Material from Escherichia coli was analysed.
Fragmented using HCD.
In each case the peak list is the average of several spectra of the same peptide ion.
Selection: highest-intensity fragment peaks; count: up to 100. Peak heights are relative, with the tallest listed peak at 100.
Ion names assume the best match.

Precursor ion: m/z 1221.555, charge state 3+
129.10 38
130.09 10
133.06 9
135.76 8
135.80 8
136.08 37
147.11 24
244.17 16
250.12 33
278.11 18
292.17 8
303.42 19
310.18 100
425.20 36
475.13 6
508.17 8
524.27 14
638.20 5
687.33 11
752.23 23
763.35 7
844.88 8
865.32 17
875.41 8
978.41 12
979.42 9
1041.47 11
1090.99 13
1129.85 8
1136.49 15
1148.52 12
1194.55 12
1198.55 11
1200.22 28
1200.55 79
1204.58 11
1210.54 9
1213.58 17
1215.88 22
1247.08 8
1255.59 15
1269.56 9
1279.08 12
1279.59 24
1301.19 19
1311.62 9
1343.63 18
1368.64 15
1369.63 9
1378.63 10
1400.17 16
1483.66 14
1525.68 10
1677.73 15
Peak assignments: [(129.10, "y1-H2O"), (130.09, "y1-NH3"), (136.08, "immonium Y"), (147.11, "y1"), (250.12, "a2"), (278.11, "b2"), (292.17, "y2-H2O"), (310.18, "y2"), (425.20, "y3"), (475.13, "int(DDED)"), (508.17, "b4"), (524.27, "y4"), (687.33, "y5"), (752.23, "b6"), (763.35, "y12++"), (844.88, "y13++"), (865.32, "b7"), (875.41, "y7"), (978.41, "b8"), (979.42, "b17-NH3++"), (1136.49, "y9"), (1200.22, "prec-CH4SO+++"), (1200.55, "prec-CH4SO+++ M+1"), (1215.88, "prec-NH3+++"), (1247.08, "y21-CH4SO++"), (1269.56, "b10"), (1279.08, "y21++"), (1279.59, "y21++ M+1"), (1368.64, "b11"), (1369.63, "b11 M+1"), (1378.63, "y11"), (1483.66, "b12"), (1525.68, "y12")]
Possible peptides:
  NYDDEDILKYVDVGATYYFNKNM(+15.99)STYVDYK | 0.99
Mods: oxidation on M23
Elemental formula: C166H236N36O56S
Monoisotopic mass: 3661.6447 Da
Intensity explained: 72%